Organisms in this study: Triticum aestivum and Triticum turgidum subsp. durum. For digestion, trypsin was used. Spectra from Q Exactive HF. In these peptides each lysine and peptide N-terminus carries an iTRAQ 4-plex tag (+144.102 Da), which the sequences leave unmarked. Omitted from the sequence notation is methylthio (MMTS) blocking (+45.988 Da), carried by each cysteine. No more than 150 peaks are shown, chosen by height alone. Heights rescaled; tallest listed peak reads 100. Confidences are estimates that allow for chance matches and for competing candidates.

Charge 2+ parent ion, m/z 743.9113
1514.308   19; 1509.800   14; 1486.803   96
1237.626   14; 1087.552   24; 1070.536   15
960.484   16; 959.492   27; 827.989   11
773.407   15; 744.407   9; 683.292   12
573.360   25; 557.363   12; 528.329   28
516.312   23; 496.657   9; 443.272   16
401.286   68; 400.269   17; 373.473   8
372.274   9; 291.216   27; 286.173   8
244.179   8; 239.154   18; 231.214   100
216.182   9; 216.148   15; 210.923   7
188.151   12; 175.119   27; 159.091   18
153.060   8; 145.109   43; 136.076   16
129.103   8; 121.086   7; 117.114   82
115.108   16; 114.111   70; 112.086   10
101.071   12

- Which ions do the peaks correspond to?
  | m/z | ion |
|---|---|
| 175.12 | y1 |
| 401.29 | y3 |
| 516.31 | y4 |
| 773.41 | y7 |
| 959.49 | y8 |
| 1087.55 | y9 |
| 216.15 | b1 |
| 400.27 | b3 |
| 528.33 | b4 |
| 1070.54 | y9-NH3 |
| 188.15 | a1 |
| 372.27 | a3 |
| 1486.80 | precursor |
| 101.07 | immonium Q |
| 112.09 | immonium R-NH3 |
| 159.09 | immonium W |
| 145.11 | intact tag |
| 114.11 | reporter ion |
| 115.11 | reporter ion |
| 117.11 | reporter ion |

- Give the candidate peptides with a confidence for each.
  AALQWAADN(+0.98)LLR, confident, 99%

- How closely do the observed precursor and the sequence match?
  By calculation the m/z is 743.9104, which means an error of +1.3 ppm.

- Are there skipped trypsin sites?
  It has none.

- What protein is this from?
  UspA domain-containing protein (TRITD_1Bv1G054070, A0A9R0QRJ8, Triticum turgidum), residues 21 to 32; number of other genes with the same peptide: 4.

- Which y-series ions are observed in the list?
  y1, y3, y4, y7, y8 and y9.